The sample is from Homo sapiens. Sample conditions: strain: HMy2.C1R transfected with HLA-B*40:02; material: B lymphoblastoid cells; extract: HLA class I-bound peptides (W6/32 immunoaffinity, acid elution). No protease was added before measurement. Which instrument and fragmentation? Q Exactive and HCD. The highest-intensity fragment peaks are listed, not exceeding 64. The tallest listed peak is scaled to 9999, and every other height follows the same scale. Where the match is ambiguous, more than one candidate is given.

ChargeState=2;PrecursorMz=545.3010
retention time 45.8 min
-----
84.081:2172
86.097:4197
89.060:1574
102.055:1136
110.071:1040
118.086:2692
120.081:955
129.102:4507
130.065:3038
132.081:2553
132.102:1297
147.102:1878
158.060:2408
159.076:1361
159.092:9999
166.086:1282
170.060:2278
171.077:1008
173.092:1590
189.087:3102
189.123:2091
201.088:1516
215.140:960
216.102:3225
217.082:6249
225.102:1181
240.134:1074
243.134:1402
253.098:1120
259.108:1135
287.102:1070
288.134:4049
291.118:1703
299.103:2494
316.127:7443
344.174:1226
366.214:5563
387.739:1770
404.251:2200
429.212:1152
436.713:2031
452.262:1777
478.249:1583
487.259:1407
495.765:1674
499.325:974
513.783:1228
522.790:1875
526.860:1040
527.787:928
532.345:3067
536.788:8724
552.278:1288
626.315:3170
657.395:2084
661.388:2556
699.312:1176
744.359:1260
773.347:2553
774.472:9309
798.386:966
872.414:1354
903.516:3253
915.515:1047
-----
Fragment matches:
- y1, 118.086
- y2, 189.123
- y4, 404.251
- y5, 532.345
- y6, 661.388
- y7, 774.472
- y7(2+), 387.739
- y8, 903.516
- y8(2+), 452.262
- b2, 316.127
- b3, 429.212
- b8-17(2+), 478.249
- a2, 288.134
- precursor-17(2+), 536.788
- internal SA, 159.076
- internal EL-28, 215.140
- internal EL, 243.134
- internal LEKK, 499.325
- imm. K-17, 84.081
- imm. L/I, 86.097
- imm. E, 102.055
- imm. W, 159.092
Assignment: WELEKKSAV
Confidence: 99%
Formula: C50H80N12O15; Theoretical neutral mass: 1088.5866 Da; Precursor error: +0.8 ppm; Explained intensity: 48%; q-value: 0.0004; Organism: Homo sapiens; Measured neutral mass: 1088.587 Da; Order taken from the database: K6-S7